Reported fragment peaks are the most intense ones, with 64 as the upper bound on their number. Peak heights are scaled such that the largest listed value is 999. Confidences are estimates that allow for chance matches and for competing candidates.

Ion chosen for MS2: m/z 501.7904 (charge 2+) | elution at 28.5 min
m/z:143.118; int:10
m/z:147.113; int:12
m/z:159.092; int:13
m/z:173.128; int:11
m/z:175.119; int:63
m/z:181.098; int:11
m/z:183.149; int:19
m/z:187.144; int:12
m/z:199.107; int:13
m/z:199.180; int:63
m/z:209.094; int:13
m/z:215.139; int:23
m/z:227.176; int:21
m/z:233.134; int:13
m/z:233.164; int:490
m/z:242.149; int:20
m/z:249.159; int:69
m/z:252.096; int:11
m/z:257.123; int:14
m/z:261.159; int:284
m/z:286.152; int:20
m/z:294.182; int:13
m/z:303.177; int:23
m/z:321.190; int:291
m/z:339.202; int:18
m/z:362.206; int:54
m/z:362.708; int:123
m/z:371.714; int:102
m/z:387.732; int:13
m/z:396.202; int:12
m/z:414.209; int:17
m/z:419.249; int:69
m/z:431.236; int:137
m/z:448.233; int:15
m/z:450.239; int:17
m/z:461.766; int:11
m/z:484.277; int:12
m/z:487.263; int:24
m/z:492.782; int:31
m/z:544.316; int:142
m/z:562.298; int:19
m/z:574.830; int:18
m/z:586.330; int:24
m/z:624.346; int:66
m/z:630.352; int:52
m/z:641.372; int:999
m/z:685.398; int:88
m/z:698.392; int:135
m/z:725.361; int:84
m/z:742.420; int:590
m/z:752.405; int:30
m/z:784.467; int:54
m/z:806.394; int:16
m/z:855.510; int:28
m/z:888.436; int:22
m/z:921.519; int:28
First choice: FLTPLQQR
Reliability: very high, 99%
PTMs: none
Calculated monoisotopic mass: 1001.5658 Da
Error: +0.4 ppm
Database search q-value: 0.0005
Observed mass: 1001.566 Da
Ion assignments: 175.119 is y1+, 303.177 is y2+, 431.236 is y3+, 544.316 is y4+, 641.372 is y5+, 321.190 is y5++, 742.420 is y6+, 371.714 is y6++, 855.510 is y7+, 261.159 is b2+, 362.206 is b3+, 286.152 is y2-NH3+, 414.209 is y3-NH3+, 624.346 is y5-NH3+, 362.708 is y6-H2O++, 419.249 is y7-H2O++, 233.164 is a2+, 492.782 is prec-H2O++, 181.098 is int. TP-H2O, 187.144 is int. LT-CO, 199.107 is int. TP, 215.139 is int. LT, 242.149 is int. LQ, 257.123 is int. QQ, 339.202 is int. PLQ

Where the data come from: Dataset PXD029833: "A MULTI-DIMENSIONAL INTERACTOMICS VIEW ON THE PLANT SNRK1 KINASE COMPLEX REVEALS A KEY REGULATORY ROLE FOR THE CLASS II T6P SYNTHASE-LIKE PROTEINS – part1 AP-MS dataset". The analysed material came from Arabidopsis thaliana. Enzyme: trypsin.